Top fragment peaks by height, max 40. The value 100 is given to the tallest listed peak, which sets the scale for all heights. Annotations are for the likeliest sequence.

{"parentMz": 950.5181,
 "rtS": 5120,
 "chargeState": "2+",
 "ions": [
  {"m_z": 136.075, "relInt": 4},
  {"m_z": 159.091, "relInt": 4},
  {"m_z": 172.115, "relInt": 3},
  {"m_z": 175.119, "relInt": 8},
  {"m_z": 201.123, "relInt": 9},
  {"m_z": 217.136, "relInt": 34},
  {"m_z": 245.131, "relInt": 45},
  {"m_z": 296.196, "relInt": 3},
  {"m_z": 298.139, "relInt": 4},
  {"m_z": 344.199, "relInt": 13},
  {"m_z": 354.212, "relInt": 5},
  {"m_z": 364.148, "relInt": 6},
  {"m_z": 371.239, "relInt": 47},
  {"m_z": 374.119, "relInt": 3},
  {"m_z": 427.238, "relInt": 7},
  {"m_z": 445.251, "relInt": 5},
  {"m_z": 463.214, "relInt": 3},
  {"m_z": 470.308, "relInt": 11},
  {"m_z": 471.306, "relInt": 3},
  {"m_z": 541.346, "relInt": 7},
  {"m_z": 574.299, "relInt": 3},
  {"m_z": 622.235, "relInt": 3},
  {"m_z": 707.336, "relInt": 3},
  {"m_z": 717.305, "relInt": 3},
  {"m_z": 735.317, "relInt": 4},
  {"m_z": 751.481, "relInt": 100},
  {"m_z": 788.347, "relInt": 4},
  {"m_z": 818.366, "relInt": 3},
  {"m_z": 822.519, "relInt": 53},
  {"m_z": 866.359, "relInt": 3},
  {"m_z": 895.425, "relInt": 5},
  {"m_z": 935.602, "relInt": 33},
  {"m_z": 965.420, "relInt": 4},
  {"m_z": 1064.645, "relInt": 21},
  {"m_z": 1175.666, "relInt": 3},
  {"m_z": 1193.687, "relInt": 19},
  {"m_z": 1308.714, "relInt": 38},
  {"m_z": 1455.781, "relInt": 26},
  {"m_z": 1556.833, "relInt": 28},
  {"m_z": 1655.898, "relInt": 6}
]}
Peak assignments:
175.12 → y1 +R
371.24 → y3 +PV
470.31 → y4 +V
541.35 → y5 +A
751.48 → y7 +PL
822.52 → y8 +A
935.60 → y9 +L
1064.65 → y10 +E
1193.69 → y11 +E
1308.71 → y12 +D
1455.78 → y13 +F
1556.83 → y14 +T
1655.90 → y15 +V
245.13 → b2 +ML
344.20 → b3 +V
445.25 → b4 +T
707.34 → b6 +FD
965.42 → b8 +EE
354.21 → y3-NH3
1175.67 → y11-H2O
427.24 → b4-H2O
574.30 → b5-H2O
818.37 → b7-H2O
217.14 → a2
201.12 → internal VT
296.20 → internal VPV
364.15 → internal TFD
374.12 → internal DEE
Top hit: MLVTFDEELAPLAVPVR
How sure: 99%
Competing matches: none
PTMs: none | Molecular formula: C87H142N20O25S | Calculated monoisotopic mass: 1899.0176 Da | Mass error: +2.1 ppm | Bonds covered: 13 of 16 | Residues whose order the peaks leave open: M1-L2, P11-L12, P15-V16

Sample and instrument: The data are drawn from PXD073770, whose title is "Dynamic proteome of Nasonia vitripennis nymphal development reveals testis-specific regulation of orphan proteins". The biological material was derived from Nasonia vitripennis. Protein cleavage by trypsin. The instrument used was Q Exactive HF.